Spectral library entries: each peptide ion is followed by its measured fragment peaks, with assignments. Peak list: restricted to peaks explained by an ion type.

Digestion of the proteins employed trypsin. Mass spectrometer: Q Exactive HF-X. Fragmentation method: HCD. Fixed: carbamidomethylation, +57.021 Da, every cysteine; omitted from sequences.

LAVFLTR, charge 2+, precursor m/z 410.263
(120.083 157) = imm(F)
(143.120 91) = AV-CO internal
(157.136 617) = a2
(171.115 37) = AV internal
(175.121 176) = y1
(185.131 683) = b2
(219.153 150) = VF-CO internal
(247.148 77) = VF internal
(259.143 77) = y2-NH3
(268.666 32) = y4++
(276.170 102) = y2
(284.201 62) = b3
(372.229 42) = y3-NH3
(389.256 389) = y3
(519.298 39) = y4-NH3
(536.327 912) = y4
(635.396 999) = y5
(706.434 558) = y6
Chance of being right: 99%

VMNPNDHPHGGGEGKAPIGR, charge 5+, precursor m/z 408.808
(104.055 482) = imm(M)
(110.073 124) = imm(H)
(175.121 128) = y1
(186.126 122) = GK internal
(203.124 574) = a2
(221.646 770) = y4++
(232.144 164) = y2
(235.122 126) = HP internal
(246.093 203) = MN internal
(257.164 134) = y5++
(327.135 117) = PND internal
(345.229 207) = y3
(349.723 139) = y7++
(442.283 999) = y4
(464.195 156) = PNDH internal
(499.779 120) = y11++
(513.321 394) = y5
(533.605 140) = y16+++
(565.957 535) = y17+++
(566.290 616) = y17+++ isotope
(616.840 282) = y13++
(671.290 432) = b6
Chance of being right: 99%

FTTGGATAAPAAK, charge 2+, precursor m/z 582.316
(120.083 827) = imm(F)
(129.104 882) = y1-H2O
(147.115 282) = y1
(221.132 763) = a2
(231.117 376) = b2-H2O
(249.127 324) = b2
(386.245 999) = y4
(449.250 349) = y11-H2O++
(457.283 258) = y5
(528.322 306) = y6
(629.371 471) = y7
(757.433 308) = y9
(814.454 567) = y10
(915.501 637) = y11
Chance of being right: 99%